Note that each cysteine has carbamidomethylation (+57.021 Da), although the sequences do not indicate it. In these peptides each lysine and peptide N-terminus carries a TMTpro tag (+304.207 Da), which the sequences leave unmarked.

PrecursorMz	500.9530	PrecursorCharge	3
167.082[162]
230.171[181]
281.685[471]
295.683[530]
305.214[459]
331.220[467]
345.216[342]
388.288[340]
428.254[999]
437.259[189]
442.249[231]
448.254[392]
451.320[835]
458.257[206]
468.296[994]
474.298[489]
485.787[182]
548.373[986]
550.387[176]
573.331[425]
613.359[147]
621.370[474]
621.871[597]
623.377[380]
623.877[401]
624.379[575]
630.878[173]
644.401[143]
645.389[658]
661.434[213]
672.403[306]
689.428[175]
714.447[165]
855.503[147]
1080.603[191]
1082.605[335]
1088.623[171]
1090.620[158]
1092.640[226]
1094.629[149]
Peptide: REVPS(ph)PK
Est. probability: 0.95
Formula: C51[13C]14H112N13[15N]4O20P | Calculated monoisotopic mass: 1499.8358 Da | Bond coverage: 4 of 6 | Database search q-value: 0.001 | Protein: ATPase MORC2 (MORC2, Q9Y6X9) | Location: 707-713 | Protein's organism: Homo sapiens | Peptide ends: one end was not made by the enzyme | Order not shown by the fragments: R1-E2, P4-S5
Peaks accounted for:
428.254 b_5-H3PO4++
468.296 precursor-H3PO4+++
548.373 y_2
451.320 y_1
295.683 b_2++
305.214 whole tag
573.331 b_2-NH3
345.216 b_3++
672.403 b_3-NH3
661.434 a_3
689.428 b_3
714.447 y_4-H3PO4
855.503 b_5-H3PO4

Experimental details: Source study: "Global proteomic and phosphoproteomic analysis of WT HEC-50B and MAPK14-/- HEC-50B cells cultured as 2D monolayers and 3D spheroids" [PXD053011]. Sample: Homo sapiens. Experimental condition: strain: HEC-50B; material: cells; time: 12 days culture; extract: phosphopeptides (Fe-NTA enrichment); mixed conditions: wild type and MAPK14 knockout, 2D monolayer and 3D spheroid; fraction: 3. Protease used: trypsin. The spectra come from Orbitrap Exploris 480, and fragmentation was by HCD.